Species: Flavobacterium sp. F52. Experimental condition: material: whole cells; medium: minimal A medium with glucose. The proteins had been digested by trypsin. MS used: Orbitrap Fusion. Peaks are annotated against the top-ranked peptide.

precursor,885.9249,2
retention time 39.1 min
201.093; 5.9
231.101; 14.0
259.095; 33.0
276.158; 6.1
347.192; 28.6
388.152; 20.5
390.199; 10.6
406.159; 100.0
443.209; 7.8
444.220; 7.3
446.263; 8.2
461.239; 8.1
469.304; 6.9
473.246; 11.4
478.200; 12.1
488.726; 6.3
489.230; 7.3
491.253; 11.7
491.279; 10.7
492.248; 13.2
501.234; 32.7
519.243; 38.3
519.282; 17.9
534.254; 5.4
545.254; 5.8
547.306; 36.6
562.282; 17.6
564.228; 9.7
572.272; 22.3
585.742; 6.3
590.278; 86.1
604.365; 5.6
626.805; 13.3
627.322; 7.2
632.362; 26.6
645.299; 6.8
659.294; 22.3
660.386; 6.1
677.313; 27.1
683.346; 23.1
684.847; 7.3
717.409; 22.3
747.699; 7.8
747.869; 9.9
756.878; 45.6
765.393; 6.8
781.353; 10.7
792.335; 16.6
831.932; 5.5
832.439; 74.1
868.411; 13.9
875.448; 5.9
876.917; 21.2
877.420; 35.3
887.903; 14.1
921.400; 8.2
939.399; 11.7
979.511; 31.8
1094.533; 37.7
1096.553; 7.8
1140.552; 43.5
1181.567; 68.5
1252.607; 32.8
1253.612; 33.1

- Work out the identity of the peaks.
  y_2 = 276.16, y_3 = 347.19, y_4 = 446.26, y_5 = 547.31, y_6 = 660.39, y_7 = 717.41, y_8 = 832.44, y_9 = 979.51, y_10 = 1094.53, y_11 = 1181.57, y_12 = 1252.61, y_12++ = 626.81, y_13++ = 683.35, y_14++ = 756.88, b_2 = 259.10, b_3 = 406.16, b_4 = 519.24, b_5 = 590.28, b_6 = 677.31, b_7 = 792.34, b_8 = 939.40, y_14-H2O++ = 747.87, b_3-H2O = 388.15, b_4-H2O = 501.23, b_5-H2O = 572.27, b_6-H2O = 659.29, b_8-H2O = 921.40, a_2 = 231.10, a_5 = 562.28, p-H2O++ = 876.92, p-NH3++ = 877.42, int. EFL = 390.20, int. EFLA = 461.24, y_12 isotope = 1253.61

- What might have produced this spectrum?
  EEFLASDFN[Deamidated]GITVAEK
ID confidence: 99%